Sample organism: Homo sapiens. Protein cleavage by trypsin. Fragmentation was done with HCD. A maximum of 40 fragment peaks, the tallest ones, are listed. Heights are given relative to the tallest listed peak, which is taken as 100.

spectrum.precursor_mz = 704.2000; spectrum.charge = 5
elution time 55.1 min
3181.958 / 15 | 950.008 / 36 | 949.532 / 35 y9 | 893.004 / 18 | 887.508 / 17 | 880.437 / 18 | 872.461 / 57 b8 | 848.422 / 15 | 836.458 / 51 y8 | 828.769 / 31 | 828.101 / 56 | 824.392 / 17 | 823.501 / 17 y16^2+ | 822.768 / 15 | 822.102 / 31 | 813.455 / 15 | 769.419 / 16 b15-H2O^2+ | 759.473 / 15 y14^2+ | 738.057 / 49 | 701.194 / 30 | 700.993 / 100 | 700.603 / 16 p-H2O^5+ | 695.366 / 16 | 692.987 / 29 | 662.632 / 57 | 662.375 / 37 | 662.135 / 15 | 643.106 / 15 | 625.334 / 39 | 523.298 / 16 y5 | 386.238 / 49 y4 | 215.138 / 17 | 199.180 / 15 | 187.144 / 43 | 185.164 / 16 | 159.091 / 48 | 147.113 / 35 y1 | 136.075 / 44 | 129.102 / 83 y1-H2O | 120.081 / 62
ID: GMDKLIVDGRGKATISNDGATILKLLDVVHPAAK (prob. 0.60)
Measured neutral mass: 3515.964 Da